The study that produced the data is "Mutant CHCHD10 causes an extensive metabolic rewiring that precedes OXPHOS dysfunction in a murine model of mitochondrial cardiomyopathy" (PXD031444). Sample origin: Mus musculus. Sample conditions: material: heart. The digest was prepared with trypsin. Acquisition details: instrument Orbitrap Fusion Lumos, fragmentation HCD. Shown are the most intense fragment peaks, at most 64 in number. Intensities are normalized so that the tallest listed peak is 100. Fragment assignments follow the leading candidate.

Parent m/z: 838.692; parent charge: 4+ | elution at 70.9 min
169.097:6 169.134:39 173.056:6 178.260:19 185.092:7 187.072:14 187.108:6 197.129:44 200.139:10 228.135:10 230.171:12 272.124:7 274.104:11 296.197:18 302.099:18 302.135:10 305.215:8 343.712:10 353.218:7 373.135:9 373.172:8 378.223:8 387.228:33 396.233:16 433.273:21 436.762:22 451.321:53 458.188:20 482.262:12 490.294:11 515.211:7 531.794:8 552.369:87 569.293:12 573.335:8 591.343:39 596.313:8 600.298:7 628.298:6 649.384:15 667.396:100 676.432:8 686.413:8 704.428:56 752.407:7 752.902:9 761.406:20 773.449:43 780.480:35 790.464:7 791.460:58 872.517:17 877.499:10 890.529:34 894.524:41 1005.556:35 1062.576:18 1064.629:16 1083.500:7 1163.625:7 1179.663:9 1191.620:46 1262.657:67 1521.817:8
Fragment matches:
internal AP	169.097
internal PV-28	169.134
internal DG	173.056
internal SP	185.092
internal GE	187.072
internal SV	187.108
internal PV	197.129
internal LN-28	200.139
internal LN	228.135
internal VDG	272.124
internal GES	274.104
internal PVV	296.197
internal DGE	302.099
internal SVD	302.135
whole tag	305.215
internal PVVG	353.218
internal DGEA	373.135
internal VGES	373.172
b1	433.273
y1	451.321
internal PSGTD	458.188
internal PVVGE	482.262
b2	490.294
internal PSGTDG	515.211
y2	552.369
internal PVVGES	569.293
b3-18	573.335
b3	591.343
y3-18	649.384
y3	667.396
a4	676.432
b4-18	686.413
b4	704.428
y12-18^2	752.407
y12-17^2	752.902
y12^2	761.406
b5-18	773.449
y4	780.480
b5	791.460
b6-18	872.517
y5-17	877.499
b6	890.529
y5	894.524
b7	1005.556
b8	1062.576
y7	1064.629
a9	1163.625
y8	1179.663
b9	1191.620
b10	1262.657
y12	1521.817
Leading candidate: [TMTpro]-QGTLSVDGEAPVVGESPSGTDGLNLDTK[TMTpro] 99%
Modified residues: a TMTpro tag on the N-terminus and a TMTpro tag on K28
Chemical formula: C130[13C]14H237N33[15N]4O53
Explained intensity: 88%
From protein: Agrin (Agrn, A2ASQ1)
Protein positions: 1347-1374
Stretches of unproven order: P11-S16, P17-T20, G22-L23